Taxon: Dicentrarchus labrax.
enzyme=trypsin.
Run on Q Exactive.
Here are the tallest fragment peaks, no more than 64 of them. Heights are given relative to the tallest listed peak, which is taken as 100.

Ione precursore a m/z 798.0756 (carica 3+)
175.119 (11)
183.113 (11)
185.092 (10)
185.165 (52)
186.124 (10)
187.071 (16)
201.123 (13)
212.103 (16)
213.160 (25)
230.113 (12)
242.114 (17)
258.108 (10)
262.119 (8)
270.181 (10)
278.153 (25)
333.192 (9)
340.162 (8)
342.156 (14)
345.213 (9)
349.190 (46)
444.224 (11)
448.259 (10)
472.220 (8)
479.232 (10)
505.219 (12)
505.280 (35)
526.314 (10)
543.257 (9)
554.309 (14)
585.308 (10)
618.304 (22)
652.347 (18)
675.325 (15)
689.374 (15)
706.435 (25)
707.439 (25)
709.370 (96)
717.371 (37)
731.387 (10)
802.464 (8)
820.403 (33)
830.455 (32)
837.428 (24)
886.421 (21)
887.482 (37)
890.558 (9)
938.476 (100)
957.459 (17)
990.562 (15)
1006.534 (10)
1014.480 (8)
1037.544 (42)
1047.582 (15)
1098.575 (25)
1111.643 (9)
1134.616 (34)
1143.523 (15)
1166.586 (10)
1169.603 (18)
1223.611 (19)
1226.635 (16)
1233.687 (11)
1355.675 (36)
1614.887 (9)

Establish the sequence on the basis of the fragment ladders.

The 3+ precursor at m/z 798.0756 corresponds to a neutral mass of 2391.205 Da.

y-ion ladder, read starting at the C-terminus, from H2O plus a proton (19.018):
y2 278.153: +259.135 = a gap, perhaps K + M
y3 349.190: +71.037 = A
y4 448.259: +99.069 = V
y5 505.280: +57.021 = G
y6 652.347: +147.067 = F
y7 709.370: +57.023 = G
y8 837.428: +128.058 = Q
y9 938.476: +101.048 = T
y10 1037.544: +99.068 = V
y11 1166.586: +129.042 = E
y12 1223.611: +57.025 = G
Interval from the last y ion to the full peptide (MH+): 1168.60 = residues not identified by this step

b ladder as read from the N-terminus, with a proton (1.007) as the base:
b2 213.160: +212.153 = a gap, perhaps L/I + V
b3 270.181: +57.021 = G
b5 554.309: +284.128 = a gap, perhaps F + H
b6 717.371: +163.062 = Y
b7 830.455: +113.084 = L/I
b8 887.482: +57.027 = G
b10 1098.575: +211.093 = a gap, perhaps N + P
b11 1169.603: +71.028 = A
b12 1226.635: +57.032 = G
b13 1355.675: +129.040 = E

Combined: {212.153}G{284.128}YLG{211.093}AGEVTQGFGVA{259.135}. These steps give only the mass of each gap. L = Leu or Ile.

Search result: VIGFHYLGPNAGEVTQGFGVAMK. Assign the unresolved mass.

The gap of 212.153 is VI, calculated 212.152.
The gap of 284.128 is FH, calculated 284.127.
The gap of 211.093 is PN, calculated 211.096.
The gap of 259.135 is MK, calculated 259.135.
Whole peptide: calculated 2391.205 Da, measured 2391.205.

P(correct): 0.99
Assigned peaks:
mz,ion
183.113,int VT-H2O
185.165,a2
187.071,int GE
201.123,int VT
212.103,int PN
213.160,b2
230.113,int TQ
258.108,int AGE
262.119,int GFG
270.181,b3
278.153,y2
340.162,int GPNA
342.156,int GFH
349.190,y3
448.259,y4
505.219,int GFHY
505.280,y5
526.314,a5
554.309,b5
585.308,b11 2+
652.347,y6
689.374,a6
709.370,y7
717.371,b6
802.464,a7
820.403,y8-NH3
830.455,b7
837.428,y8
887.482,b8
938.476,y9
1037.544,y10
1098.575,b10
1166.586,y11
1169.603,b11
1223.611,y12
1226.635,b12
1355.675,b13